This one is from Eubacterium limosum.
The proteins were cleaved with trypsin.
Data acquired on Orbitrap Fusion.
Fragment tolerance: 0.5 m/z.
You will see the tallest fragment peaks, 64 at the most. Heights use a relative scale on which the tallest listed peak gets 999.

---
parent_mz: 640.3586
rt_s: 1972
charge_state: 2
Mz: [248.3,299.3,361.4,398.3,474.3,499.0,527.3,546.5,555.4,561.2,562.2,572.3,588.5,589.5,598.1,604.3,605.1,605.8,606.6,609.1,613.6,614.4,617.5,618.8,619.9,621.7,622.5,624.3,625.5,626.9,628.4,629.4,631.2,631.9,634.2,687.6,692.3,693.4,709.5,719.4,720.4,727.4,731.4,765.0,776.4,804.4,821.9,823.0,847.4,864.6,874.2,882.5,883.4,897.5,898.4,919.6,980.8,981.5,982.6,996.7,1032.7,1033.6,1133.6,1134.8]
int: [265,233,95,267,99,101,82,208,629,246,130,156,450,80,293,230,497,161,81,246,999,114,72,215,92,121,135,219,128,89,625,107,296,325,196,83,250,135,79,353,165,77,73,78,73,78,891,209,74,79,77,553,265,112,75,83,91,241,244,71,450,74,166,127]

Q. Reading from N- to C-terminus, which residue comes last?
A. K (lysine).

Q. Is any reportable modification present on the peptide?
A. No, none.

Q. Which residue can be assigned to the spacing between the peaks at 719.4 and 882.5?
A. Between the peaks lies a gap of 163.1, matching tyrosine (Y), for which the residue mass is 163.1.

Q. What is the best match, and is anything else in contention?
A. GLQVYMNILTK
Confidence in the match: 99%
Alternatives: n/a

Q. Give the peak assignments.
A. y9++ 555.4; y7 882.5; y5 588.5; b9 1032.7; y6 719.4; parent-H2O++ 631.2; b4 398.3; y2 248.3; y7 M+1 883.4; b6 692.3; b5 561.2; y8 981.5; b3 299.3; b10 1133.6; y6 M+1 720.4; b6 M+1 693.4; b10 M+1 1134.8; y4 474.3; y3 361.4; b8 919.6; y5 M+1 589.5; y7-H2O 864.6; b9 M+1 1033.6